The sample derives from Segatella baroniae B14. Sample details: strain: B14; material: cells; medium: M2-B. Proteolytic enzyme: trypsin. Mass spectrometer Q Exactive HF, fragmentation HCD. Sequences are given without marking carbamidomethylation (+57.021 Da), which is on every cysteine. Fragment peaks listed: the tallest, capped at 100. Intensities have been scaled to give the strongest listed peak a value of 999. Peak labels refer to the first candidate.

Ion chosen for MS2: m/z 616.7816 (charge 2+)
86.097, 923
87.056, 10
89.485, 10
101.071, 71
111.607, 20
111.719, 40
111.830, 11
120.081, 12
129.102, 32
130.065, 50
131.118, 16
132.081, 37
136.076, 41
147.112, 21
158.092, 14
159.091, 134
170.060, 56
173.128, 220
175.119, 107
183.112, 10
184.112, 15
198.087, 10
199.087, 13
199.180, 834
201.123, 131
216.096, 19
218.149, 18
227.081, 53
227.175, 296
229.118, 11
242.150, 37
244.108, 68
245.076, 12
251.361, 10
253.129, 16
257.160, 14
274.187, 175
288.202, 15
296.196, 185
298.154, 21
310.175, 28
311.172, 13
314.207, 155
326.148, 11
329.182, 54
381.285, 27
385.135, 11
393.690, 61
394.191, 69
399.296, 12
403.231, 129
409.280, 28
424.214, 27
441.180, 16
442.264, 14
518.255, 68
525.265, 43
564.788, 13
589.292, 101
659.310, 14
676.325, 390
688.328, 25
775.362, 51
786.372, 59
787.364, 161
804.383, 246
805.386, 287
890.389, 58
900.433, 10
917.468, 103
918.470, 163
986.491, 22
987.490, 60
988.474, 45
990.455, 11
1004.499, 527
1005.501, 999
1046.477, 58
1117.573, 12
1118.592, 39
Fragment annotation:
m/z 147.112: y(1)+
m/z 310.175: y(2)+
m/z 424.214: y(3)+
m/z 525.265: y(4)+
m/z 688.328: y(5)+
m/z 775.362: y(6)+
m/z 890.389: y(7)+
m/z 1046.477: y(9)+
m/z 244.108: b(2)+
m/z 129.102: y(1)-H2O+
m/z 87.056: imm N
m/z 136.076: imm Y
m/z 159.091: imm W
Best hit: WGVDSYTNYK, probability 90%
Elemental formula: C57H77N13O18; Calculated monoisotopic mass: 1231.5510 Da; Precursor mass error: -1.9 ppm; Matched intensity: 7%; Backbone bonds with an ion: 9 of 9; Protein match: Peptidase, M16 family (PBR_1208, D8DZ96); Location: 899-908
Likely co-fragmented peptide: LISLQSADEVR/2 at m/z 615.84, with y(1)+ 175.119, b(2)+ 227.175, y(2)+ 274.187, b(3)+ 314.207, y(3)+ 403.231, y(4)+ 518.255, y(5)+ 589.292, y(6)+ 676.325, y(7)+ 804.383, y(8)+ 917.468, y(9)+ 1004.499